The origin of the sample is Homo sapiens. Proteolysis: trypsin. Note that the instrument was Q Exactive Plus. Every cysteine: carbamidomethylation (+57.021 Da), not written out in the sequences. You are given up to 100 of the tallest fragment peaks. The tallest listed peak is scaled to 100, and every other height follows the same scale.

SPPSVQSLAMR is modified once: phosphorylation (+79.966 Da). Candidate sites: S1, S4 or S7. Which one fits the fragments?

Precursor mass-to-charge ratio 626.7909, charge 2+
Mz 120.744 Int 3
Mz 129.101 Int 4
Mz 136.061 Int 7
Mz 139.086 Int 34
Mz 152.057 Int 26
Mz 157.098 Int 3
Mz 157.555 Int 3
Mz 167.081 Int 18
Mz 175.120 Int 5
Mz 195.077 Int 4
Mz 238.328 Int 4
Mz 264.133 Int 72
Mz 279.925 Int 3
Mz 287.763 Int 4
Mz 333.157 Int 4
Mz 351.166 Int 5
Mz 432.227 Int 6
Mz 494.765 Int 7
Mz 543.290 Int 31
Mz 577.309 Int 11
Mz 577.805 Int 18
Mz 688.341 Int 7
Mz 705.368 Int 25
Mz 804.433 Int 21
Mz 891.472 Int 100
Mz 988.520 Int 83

Site: S1. Peptide: S[+79.9663]PPSVQSLAMR. A modification at S1 accounts for y10 2+ at 543.290, y8 at 891.472 and y9 at 988.520, whereas one at S4 does not. y10 2+ at 543.290, y8 at 891.472 and y9 at 988.520 can be explained by S1 but not by S7.

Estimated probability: 99%
Fragment assignments:
y1: 175.120
y5: 577.309
y6: 705.368
y7: 804.433
y8: 891.472
y9: 988.520
y9 2+: 494.765
y10 2+: 543.290
y6-NH3: 688.341
b2-H3PO4: 167.081
b3-H3PO4: 264.133
b4-H3PO4: 351.166
precursor-H3PO4 2+: 577.805